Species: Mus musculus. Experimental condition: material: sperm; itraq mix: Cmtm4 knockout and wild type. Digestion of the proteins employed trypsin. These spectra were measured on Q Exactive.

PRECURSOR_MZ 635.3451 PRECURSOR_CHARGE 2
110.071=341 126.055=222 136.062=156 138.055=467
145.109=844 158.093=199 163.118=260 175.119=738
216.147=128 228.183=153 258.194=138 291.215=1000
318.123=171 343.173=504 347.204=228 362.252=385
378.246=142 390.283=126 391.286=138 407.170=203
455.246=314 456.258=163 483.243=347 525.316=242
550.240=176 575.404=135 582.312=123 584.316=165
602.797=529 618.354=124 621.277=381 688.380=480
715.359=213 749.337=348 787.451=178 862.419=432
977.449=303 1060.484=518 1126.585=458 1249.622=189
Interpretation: (itraq4)-SNHVYYAK(itraq4)
Match confidence: 99%
Mass error: -0.0 ppm
Backbone bonds with an ion: 5 of 7
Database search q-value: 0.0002
Protein match: Acrosin-binding protein (Acrbp, Q3V140)
Residues: 111-118
Species: Mus musculus
Measured neutral mass: 1268.676 Da
Termini: one end was not made by the enzyme
Stretches of unproven order: S1-H3
Fragment ions:
110.071	H immonium
145.109	cleaved tag
291.215	y1
362.252	y2
455.246	a3
483.243	b3
525.316	y3
582.312	b4
688.380	y4
787.451	y5